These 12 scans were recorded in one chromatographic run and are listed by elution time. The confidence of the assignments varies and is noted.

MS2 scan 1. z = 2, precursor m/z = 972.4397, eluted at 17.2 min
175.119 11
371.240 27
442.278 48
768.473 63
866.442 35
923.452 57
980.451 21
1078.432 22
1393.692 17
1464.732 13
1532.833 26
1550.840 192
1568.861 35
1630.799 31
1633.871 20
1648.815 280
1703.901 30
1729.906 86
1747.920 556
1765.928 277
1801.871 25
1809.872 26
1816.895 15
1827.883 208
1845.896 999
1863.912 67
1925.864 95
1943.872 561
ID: GGT[Phospho]PSASTRNS[Phospho]PTKAPVR
ID confidence: medium, 70%
Lower-ranked matches: GGT[Phospho]PSAS[Phospho]TRNSPTKAPVR (very low, 15%); GGT[Phospho]PSAST[Phospho]RNSPTKAPVR (very low, 5%)
Localization is not certain.
Interpreted peaks, taking the likeliest candidate:
175.119 11 y1
371.240 27 y3
442.278 48 y4
768.473 63 y7
866.442 35 none
923.452 57 p-H3PO4^2
980.451 21 none
1078.432 22 b11-H3PO4
1393.692 17 y12
1464.732 13 y13
1532.833 26 none
1550.840 192 y15-H3PO4
1568.861 35 none
1630.799 31 y15-H2O
1633.871 20 none
1648.815 280 y15
1703.901 30 none
1729.906 86 none
1747.920 556 none
1765.928 277 none
1801.871 25 none
1809.872 26 none
1816.895 15 none
1827.883 208 none
1845.896 999 none
1863.912 67 none
1925.864 95 none
1943.872 561 p

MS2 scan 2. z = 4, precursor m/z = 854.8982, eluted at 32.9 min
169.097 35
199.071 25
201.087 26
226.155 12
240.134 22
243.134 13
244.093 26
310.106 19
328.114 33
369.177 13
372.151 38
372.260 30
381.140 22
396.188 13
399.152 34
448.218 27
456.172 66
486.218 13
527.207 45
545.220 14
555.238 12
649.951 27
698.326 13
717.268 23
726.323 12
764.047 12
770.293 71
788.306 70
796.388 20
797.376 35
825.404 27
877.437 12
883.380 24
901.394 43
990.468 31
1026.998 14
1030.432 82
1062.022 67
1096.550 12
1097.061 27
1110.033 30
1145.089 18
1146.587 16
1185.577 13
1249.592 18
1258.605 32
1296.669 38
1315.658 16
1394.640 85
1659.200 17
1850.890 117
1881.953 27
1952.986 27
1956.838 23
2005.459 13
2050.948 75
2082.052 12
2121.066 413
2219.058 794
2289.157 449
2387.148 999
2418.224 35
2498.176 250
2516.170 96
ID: ESEAGAGDAIEPAPAAEGEAAKPEGEATKET[Phospho]PKK
ID confidence: medium, 70%
Lower-ranked matches: ESEAGAGDAIEPAPAAEGEAAKPEGEAT[Phospho]KETPKK (very low, 15%)
Localization is not certain.
Interpreted peaks, taking the likeliest candidate:
169.097 35 internal PA
199.071 25 b2-H2O
201.087 26 internal EA
226.155 12 internal KP
240.134 22 internal APA
243.134 13 internal IE
244.093 26 internal AGD
310.106 19 none
328.114 33 b3-H2O
369.177 13 internal PAAE
372.151 38 none
372.260 30 y3
381.140 22 none
396.188 13 none
399.152 34 b4-H2O
448.218 27 none
456.172 66 b5-H2O
486.218 13 none
527.207 45 b6-H2O
545.220 14 b6
555.238 12 internal PAAEGE
649.951 27 none
698.326 13 none
717.268 23 b8
726.323 12 none
764.047 12 none
770.293 71 b9-H2O
788.306 70 b9
796.388 20 y23^3
797.376 35 none
825.404 27 none
877.437 12 none
883.380 24 b10-H2O
901.394 43 b10
990.468 31 y18^2
1026.998 14 none
1030.432 82 b11
1062.022 67 none
1096.550 12 none
1097.061 27 none
1110.033 30 y21^2
1145.089 18 y23-H3PO4^2
1146.587 16 none
1185.577 13 none
1249.592 18 y24-H2O^2
1258.605 32 y24^2
1296.669 38 y12-H3PO4
1315.658 16 none
1394.640 85 none
1659.200 17 none
1850.890 117 y17
1881.953 27 y18-H3PO4
1952.986 27 y19-H3PO4
1956.838 23 none
2005.459 13 none
2050.948 75 none
2082.052 12 none
2121.066 413 y21-H3PO4
2219.058 794 y21
2289.157 449 y23-H3PO4
2387.148 999 y23
2418.224 35 y24-H3PO4
2498.176 250 y24-H2O
2516.170 96 y24

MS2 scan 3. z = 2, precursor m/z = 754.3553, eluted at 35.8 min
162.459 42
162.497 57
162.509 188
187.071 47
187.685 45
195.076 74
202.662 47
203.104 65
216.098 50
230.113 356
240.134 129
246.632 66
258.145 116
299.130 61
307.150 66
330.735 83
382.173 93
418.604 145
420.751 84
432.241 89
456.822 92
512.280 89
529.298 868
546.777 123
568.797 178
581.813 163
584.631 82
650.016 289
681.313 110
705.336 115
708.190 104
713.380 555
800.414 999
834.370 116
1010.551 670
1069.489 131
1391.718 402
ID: TQTS[Phospho]PISPSPPTSK
ID confidence: medium, 75%
Lower-ranked matches: TQT[Phospho]SPISPSPPTSK (very low, 15%)
Localization is not certain.
Interpreted peaks, taking the likeliest candidate:
162.459 42 none
162.497 57 none
162.509 188 none
187.071 47 none
187.685 45 none
195.076 74 none
202.662 47 none
203.104 65 none
216.098 50 none
230.113 356 b2
240.134 129 none
246.632 66 none
258.145 116 none
299.130 61 none
307.150 66 none
330.735 83 none
382.173 93 none
418.604 145 none
420.751 84 none
432.241 89 y4
456.822 92 none
512.280 89 none
529.298 868 y5
546.777 123 none
568.797 178 none
581.813 163 none
584.631 82 none
650.016 289 none
681.313 110 none
705.336 115 none
708.190 104 none
713.380 555 y7
800.414 999 y8
834.370 116 none
1010.551 670 y10
1069.489 131 none
1391.718 402 none

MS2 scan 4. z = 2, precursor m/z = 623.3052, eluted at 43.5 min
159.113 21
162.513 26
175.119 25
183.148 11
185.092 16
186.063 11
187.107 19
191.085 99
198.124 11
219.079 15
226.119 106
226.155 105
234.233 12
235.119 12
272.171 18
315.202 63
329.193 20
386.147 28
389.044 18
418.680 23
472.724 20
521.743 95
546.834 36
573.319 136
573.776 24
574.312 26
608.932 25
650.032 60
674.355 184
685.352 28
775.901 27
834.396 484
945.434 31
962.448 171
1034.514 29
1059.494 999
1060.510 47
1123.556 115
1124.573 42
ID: VSPQC[Carbamidomethyl]TPFGPR
ID confidence: high, 99%
Interpreted peaks:
159.113 21 a2
162.513 26 none
175.119 25 y1
183.148 11 none
185.092 16 internal SP
186.063 11 none
187.107 19 b2
191.085 99 none
198.124 11 internal PQ-CO
219.079 15 none
226.119 106 internal PQ
226.155 105 none
234.233 12 none
235.119 12 none
272.171 18 y2
315.202 63 none
329.193 20 y3
386.147 28 internal PQC[Carbamidomethyl]
389.044 18 none
418.680 23 none
472.724 20 y8-H2O^2
521.743 95 y9-NH3^2
546.834 36 none
573.319 136 y5
573.776 24 y10^2
574.312 26 none
608.932 25 none
650.032 60 none
674.355 184 y6
685.352 28 none
775.901 27 none
834.396 484 y7
945.434 31 y8-NH3
962.448 171 y8
1034.514 29 none
1059.494 999 y9
1060.510 47 none
1123.556 115 none
1124.573 42 none

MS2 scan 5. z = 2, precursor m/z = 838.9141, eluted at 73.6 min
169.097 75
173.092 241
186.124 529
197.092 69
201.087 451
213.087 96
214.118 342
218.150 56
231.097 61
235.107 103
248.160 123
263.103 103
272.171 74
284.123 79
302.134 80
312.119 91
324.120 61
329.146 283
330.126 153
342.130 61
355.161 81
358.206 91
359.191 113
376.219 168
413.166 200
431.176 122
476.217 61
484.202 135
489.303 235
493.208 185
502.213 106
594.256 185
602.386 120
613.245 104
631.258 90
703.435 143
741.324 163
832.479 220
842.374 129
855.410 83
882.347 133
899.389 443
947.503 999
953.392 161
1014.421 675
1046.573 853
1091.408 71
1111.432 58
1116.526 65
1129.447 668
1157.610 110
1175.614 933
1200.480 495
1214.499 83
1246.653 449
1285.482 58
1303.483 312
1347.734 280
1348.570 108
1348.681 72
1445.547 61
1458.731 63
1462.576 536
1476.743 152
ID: AEETAEVDETLLQTK
ID confidence: high, 99%
Interpreted peaks:
169.097 75 none
173.092 241 a2
186.124 529 none
197.092 69 none
201.087 451 b2
213.087 96 internal ET-H2O
214.118 342 none
218.150 56 none
231.097 61 internal ET
235.107 103 none
248.160 123 y2
263.103 103 none
272.171 74 none
284.123 79 none
302.134 80 a3
312.119 91 b3-H2O
324.120 61 none
329.146 283 none
330.126 153 b3
342.130 61 none
355.161 81 none
358.206 91 y3-H2O
359.191 113 y3-NH3
376.219 168 y3
413.166 200 b4-H2O
431.176 122 b4
476.217 61 none
484.202 135 b5-H2O
489.303 235 y4
493.208 185 none
502.213 106 b5
594.256 185 none
602.386 120 y5
613.245 104 b6-H2O
631.258 90 b6
703.435 143 y6
741.324 163 none
832.479 220 y7
842.374 129 none
855.410 83 none
882.347 133 none
899.389 443 none
947.503 999 y8
953.392 161 none
1014.421 675 none
1046.573 853 y9
1091.408 71 none
1111.432 58 none
1116.526 65 none
1129.447 668 none
1157.610 110 y10-H2O
1175.614 933 y10
1200.480 495 none
1214.499 83 none
1246.653 449 y11
1285.482 58 none
1303.483 312 none
1347.734 280 none
1348.570 108 none
1348.681 72 none
1445.547 61 none
1458.731 63 y13-H2O
1462.576 536 none
1476.743 152 y13

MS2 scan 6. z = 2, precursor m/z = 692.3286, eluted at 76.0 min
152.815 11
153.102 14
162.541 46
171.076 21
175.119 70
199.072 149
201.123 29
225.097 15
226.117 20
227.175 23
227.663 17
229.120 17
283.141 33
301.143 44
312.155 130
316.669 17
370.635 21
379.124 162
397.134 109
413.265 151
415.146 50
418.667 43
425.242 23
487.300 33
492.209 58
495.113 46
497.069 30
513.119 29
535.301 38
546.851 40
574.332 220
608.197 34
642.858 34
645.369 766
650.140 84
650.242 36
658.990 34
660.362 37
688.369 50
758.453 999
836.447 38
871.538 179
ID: ESS[Phospho]EIIASQALR
ID confidence: low, 55%
Lower-ranked matches: ES[Phospho]SEIIASQALR (low, 40%)
Localization is not certain.
Interpreted peaks, taking the likeliest candidate:
152.815 11 none
153.102 14 none
162.541 46 none
171.076 21 none
175.119 70 y1
199.072 149 b2-H2O
201.123 29 none
225.097 15 none
226.117 20 none
227.175 23 internal II
227.663 17 none
229.120 17 none
283.141 33 none
301.143 44 none
312.155 130 none
316.669 17 none
370.635 21 none
379.124 162 none
397.134 109 none
413.265 151 none
415.146 50 b4-H3PO4
418.667 43 none
425.242 23 none
487.300 33 y4
492.209 58 none
495.113 46 b4-H2O
497.069 30 none
513.119 29 b4
535.301 38 y10-H3PO4^2
546.851 40 none
574.332 220 y5
608.197 34 b5-H2O
642.858 34 none
645.369 766 y6
650.140 84 none
650.242 36 none
658.990 34 none
660.362 37 none
688.369 50 none
758.453 999 y7
836.447 38 none
871.538 179 y8

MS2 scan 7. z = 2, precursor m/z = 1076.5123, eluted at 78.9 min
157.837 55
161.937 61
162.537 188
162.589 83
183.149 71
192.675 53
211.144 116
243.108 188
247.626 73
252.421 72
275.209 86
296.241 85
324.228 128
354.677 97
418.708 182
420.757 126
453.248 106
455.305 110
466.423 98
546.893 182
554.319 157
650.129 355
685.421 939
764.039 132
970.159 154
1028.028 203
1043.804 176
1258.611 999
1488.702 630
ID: NQPLITEPS[Phospho]YEDPALEKK
ID confidence: fairly high, 90%
Interpreted peaks:
157.837 55 none
161.937 61 none
162.537 188 none
162.589 83 none
183.149 71 internal PL-CO
192.675 53 none
211.144 116 internal PL
243.108 188 b2
247.626 73 none
252.421 72 none
275.209 86 y2
296.241 85 none
324.228 128 internal PLI
354.677 97 none
418.708 182 none
420.757 126 none
453.248 106 b4
455.305 110 none
466.423 98 none
546.893 182 none
554.319 157 internal PLITE
650.129 355 none
685.421 939 y6
764.039 132 none
970.159 154 none
1028.028 203 none
1043.804 176 none
1258.611 999 y11-H3PO4
1488.702 630 y13-H3PO4

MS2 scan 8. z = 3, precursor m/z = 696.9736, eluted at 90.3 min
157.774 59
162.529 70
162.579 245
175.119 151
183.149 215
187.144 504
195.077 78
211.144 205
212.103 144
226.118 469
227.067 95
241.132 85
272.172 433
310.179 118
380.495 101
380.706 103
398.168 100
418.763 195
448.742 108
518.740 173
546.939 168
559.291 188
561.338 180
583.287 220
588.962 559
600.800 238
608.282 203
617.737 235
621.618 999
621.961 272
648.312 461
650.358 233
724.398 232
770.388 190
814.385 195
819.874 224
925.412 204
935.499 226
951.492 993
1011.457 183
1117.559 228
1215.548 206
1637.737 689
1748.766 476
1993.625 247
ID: [Gln->pyro-Glu]-QDPQGDIHPS[Phospho]PPGQYVYK
ID confidence: fairly high, 90%
Interpreted peaks:
157.774 59 none
162.529 70 none
162.579 245 none
175.119 151 none
183.149 215 none
187.144 504 none
195.077 78 none
211.144 205 none
212.103 144 none
226.118 469 none
227.067 95 b2
241.132 85 none
272.172 433 none
310.179 118 y2
380.495 101 none
380.706 103 none
398.168 100 internal DPQG
418.763 195 none
448.742 108 none
518.740 173 none
546.939 168 none
559.291 188 y10-H3PO4^2
561.338 180 none
583.287 220 none
588.962 559 none
600.800 238 none
608.282 203 y10^2
617.737 235 none
621.618 999 y16^3
621.961 272 none
648.312 461 internal PQGDIH
650.358 233 none
724.398 232 none
770.388 190 y14-H3PO4^2
814.385 195 none
819.874 224 none
925.412 204 none
935.499 226 none
951.492 993 y8
1011.457 183 none
1117.559 228 y10-H3PO4
1215.548 206 y10
1637.737 689 y14
1748.766 476 y15-NH3
1993.625 247 none

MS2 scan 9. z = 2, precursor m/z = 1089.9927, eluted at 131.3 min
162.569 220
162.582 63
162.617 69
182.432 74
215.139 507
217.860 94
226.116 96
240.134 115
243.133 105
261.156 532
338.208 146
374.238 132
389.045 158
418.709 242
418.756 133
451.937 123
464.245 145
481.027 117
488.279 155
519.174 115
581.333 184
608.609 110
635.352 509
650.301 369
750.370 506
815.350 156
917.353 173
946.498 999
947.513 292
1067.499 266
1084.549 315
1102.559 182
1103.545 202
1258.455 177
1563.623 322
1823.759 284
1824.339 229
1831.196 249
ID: EILGSVC[Carbamidomethyl]GYSS[Phospho]PVDFNINK
ID confidence: medium, 75%
Lower-ranked matches: EILGSVC[Carbamidomethyl]GYS[Phospho]SPVDFNINK (very low, 20%)
Localization is not certain.
Interpreted peaks, taking the likeliest candidate:
162.569 220 none
162.582 63 none
162.617 69 none
182.432 74 none
215.139 507 a2
217.860 94 none
226.116 96 none
240.134 115 none
243.133 105 b2
261.156 532 y2
338.208 146 b3-H2O
374.238 132 y3
389.045 158 none
418.709 242 none
418.756 133 none
451.937 123 none
464.245 145 none
481.027 117 none
488.279 155 y4
519.174 115 none
581.333 184 b6-H2O
608.609 110 none
635.352 509 y5
650.301 369 none
750.370 506 y6
815.350 156 none
917.353 173 none
946.498 999 y8
947.513 292 none
1067.499 266 none
1084.549 315 none
1102.559 182 y10-H3PO4
1103.545 202 none
1258.455 177 none
1563.623 322 y13-NH3
1823.759 284 y16
1824.339 229 none
1831.196 249 none

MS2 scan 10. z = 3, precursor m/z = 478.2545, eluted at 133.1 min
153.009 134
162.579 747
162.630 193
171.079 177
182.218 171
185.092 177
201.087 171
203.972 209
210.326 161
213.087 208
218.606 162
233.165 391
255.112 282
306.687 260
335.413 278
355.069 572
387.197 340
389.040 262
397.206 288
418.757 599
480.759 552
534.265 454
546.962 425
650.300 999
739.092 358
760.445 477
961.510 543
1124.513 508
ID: DPFLAELLHSYK
ID confidence: fairly high, 90%
Interpreted peaks:
153.009 134 none
162.579 747 none
162.630 193 none
171.079 177 none
182.218 171 none
185.092 177 a2
201.087 171 none
203.972 209 none
210.326 161 none
213.087 208 b2
218.606 162 none
233.165 391 none
255.112 282 none
306.687 260 none
335.413 278 none
355.069 572 none
387.197 340 none
389.040 262 none
397.206 288 y3
418.757 599 none
480.759 552 y8^2
534.265 454 y4
546.962 425 none
650.300 999 none
739.092 358 none
760.445 477 none
961.510 543 none
1124.513 508 none

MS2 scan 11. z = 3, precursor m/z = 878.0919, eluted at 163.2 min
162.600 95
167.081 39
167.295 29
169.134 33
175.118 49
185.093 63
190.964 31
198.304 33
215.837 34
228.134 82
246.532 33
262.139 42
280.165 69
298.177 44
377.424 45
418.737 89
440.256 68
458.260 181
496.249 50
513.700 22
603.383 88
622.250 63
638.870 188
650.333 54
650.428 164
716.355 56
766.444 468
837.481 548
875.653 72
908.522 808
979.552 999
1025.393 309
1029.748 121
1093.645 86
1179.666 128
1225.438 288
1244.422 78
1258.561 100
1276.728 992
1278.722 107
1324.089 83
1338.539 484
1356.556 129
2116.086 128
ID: TRS[Phospho]LEDNEMSLPSIAAAYTTILR
ID confidence: medium, 65%
Lower-ranked matches: T[Phospho]RSLEDNEMSLPSIAAAYTTILR (very low, 20%)
Localization is not certain.
Interpreted peaks, taking the likeliest candidate:
162.600 95 none
167.081 39 internal PS-H2O
167.295 29 none
169.134 33 none
175.118 49 y1
185.093 63 internal PS
190.964 31 none
198.304 33 none
215.837 34 none
228.134 82 none
246.532 33 none
262.139 42 none
280.165 69 internal SLP-H2O
298.177 44 internal SLP
377.424 45 none
418.737 89 none
440.256 68 b4-H3PO4
458.260 181 none
496.249 50 none
513.700 22 none
603.383 88 y5
622.250 63 none
638.870 188 y12^2
650.333 54 none
650.428 164 none
716.355 56 none
766.444 468 y6
837.481 548 y7
875.653 72 none
908.522 808 y8
979.552 999 y9
1025.393 309 b8
1029.748 121 none
1093.645 86 none
1179.666 128 y11
1225.438 288 b10-H2O
1244.422 78 none
1258.561 100 b11-H3PO4
1276.728 992 y12
1278.722 107 none
1324.089 83 none
1338.539 484 b11-H2O
1356.556 129 b11
2116.086 128 none

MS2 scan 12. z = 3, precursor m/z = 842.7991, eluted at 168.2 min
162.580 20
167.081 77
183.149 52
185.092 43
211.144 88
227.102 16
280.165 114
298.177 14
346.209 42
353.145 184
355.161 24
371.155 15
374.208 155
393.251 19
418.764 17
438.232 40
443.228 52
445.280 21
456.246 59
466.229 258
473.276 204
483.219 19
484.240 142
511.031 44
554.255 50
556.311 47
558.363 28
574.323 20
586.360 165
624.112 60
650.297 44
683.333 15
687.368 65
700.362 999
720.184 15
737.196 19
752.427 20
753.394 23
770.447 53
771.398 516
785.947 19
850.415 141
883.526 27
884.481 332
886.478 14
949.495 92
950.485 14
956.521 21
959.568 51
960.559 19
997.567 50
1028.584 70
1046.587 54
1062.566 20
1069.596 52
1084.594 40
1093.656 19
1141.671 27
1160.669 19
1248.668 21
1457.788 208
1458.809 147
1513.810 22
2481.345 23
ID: ADPSIPLYVLPLYSLLAPEQQAK
ID confidence: fairly high, 90%
Interpreted peaks:
162.580 20 none
167.081 77 internal PS-H2O
183.149 52 internal IP-CO
185.092 43 internal PS
211.144 88 internal IP
227.102 16 internal PE
280.165 114 internal PSI-H2O
298.177 14 internal PSI
346.209 42 y3
353.145 184 b4-H2O
355.161 24 internal PEQ
371.155 15 b4
374.208 155 internal PLY
393.251 19 none
418.764 17 none
438.232 40 none
443.228 52 none
445.280 21 none
456.246 59 a5
466.229 258 b5-H2O
473.276 204 internal PLYV
483.219 19 internal PEQQ
484.240 142 b5
511.031 44 none
554.255 50 internal PEQQA
556.311 47 none
558.363 28 none
574.323 20 internal PLYSL
586.360 165 internal PLYVL
624.112 60 none
650.297 44 none
683.333 15 y6-NH3
687.368 65 none
700.362 999 y6
720.184 15 none
737.196 19 none
752.427 20 none
753.394 23 y7-H2O
770.447 53 none
771.398 516 y7
785.947 19 y14^2
850.415 141 none
883.526 27 none
884.481 332 y8
886.478 14 none
949.495 92 none
950.485 14 none
956.521 21 b9
959.568 51 none
960.559 19 none
997.567 50 y9
1028.584 70 none
1046.587 54 none
1062.566 20 none
1069.596 52 b10
1084.594 40 y10
1093.656 19 none
1141.671 27 none
1160.669 19 none
1248.668 21 none
1457.788 208 y13
1458.809 147 none
1513.810 22 none
2481.345 23 none

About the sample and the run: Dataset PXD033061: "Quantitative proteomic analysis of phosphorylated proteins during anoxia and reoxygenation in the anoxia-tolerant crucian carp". The biological material was derived from Carassius carassius. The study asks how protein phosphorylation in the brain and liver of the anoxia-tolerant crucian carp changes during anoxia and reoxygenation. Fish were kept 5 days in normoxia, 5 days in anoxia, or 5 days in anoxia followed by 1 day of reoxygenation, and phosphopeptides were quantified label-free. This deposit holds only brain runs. Brain tissue lysed, acetone-precipitated, reduced, alkylated and trypsin-digested; phosphopeptides enriched on TiO2; nano-LC C18 50 cm, 180 min gradient; Q Exactive data-dependent top-10 HCD, label-free quantitation. Experimental condition: material: brain; extract: phosphopeptides (TiO2 enrichment). Cleavage enzyme: trypsin. Data acquired on Q Exactive.